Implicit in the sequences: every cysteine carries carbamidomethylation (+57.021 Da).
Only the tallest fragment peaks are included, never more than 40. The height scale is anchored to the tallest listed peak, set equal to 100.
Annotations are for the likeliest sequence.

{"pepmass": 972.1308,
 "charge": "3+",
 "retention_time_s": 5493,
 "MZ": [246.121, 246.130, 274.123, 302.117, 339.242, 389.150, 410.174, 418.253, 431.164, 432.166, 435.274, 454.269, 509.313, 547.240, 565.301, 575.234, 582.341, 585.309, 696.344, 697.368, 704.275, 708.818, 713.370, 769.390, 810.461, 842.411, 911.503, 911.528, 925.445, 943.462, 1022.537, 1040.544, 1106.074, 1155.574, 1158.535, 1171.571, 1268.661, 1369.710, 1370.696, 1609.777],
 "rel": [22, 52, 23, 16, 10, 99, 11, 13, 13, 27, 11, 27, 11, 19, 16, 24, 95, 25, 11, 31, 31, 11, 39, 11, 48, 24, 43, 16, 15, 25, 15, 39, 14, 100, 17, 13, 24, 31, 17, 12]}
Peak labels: 435.27 is y3 +FLR, 582.34 is y4 +F, 697.37 is y5 +D, 810.46 is y6 +L, 911.50 is y7 +T, 1040.54 is y8 +E, 1155.57 is y9 +D, 1268.66 is y10 +I, 1369.71 is y11 +T, 1106.07 is y18++, 274.12 is b2 +CL, 389.15 is b3 +D, 575.23 is b4 +W, 704.28 is b5 +E, 708.82 is b11++, 418.25 is y3-NH3, 1022.54 is y8-H2O, 1609.78 is y13-NH3, 246.13 is a2, 547.24 is a4, 302.12 is internal DW, 339.24 is internal PKI, 410.17 is internal DFF, 454.27 is internal PKID, 585.31 is internal PKIDM, 713.37 is internal PKIDMQ
Candidates:
1. CLDWEPKIDMQETIDETLDFFLR (0.99)
Theoretical neutral mass: 2913.3565 Da
Share of listed intensity explained: 78%
Bond coverage: 14 of 22
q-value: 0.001
Specificity: one end was not made by the enzyme
Order taken from the database: C1-L2, P6-Q11, F21-R23

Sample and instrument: The digestion used trypsin.